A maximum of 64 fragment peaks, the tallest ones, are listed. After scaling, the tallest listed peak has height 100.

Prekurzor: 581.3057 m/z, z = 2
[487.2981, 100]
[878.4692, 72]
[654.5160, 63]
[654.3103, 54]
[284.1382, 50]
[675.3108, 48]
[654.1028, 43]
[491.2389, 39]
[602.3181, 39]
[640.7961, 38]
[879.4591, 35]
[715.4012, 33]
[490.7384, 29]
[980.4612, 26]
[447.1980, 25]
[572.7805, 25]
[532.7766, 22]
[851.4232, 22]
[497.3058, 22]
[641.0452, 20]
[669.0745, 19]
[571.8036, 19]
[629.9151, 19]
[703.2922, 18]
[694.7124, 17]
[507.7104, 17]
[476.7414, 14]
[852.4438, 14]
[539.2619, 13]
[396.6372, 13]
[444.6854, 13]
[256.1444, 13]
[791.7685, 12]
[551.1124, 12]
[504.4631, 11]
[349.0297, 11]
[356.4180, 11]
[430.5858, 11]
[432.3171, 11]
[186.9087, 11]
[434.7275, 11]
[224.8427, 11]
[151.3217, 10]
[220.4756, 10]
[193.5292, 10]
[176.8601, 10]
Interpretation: PWYIDPSKR [almost certain, 99%]
Modified residues: none
Intensity explained: 37%
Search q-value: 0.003
From protein: Pre-mRNA-splicing factor SLU7 (SLU7, O95391)
Position in protein: 71-79
Species: Homo sapiens
Order not fixed by the main ion series: P6-R9
Peak annotations:
487.30: y4
878.47: y7
284.14: b2
675.31: b5
602.32: y5
715.40: y6
447.20: b3
572.78: p-NH3(2+)
532.78: y8(2+)
256.14: a2

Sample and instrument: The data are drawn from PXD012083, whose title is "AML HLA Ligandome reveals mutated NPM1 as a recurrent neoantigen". The sample was sourced from Homo sapiens. Experimental condition: material: peripheral blood mononuclear cells; clinical group: acute myeloid leukemia; extract: HLA-bound peptides (immunoprecipitation). Undigested sample; no protease applied. The fragments were produced by CID.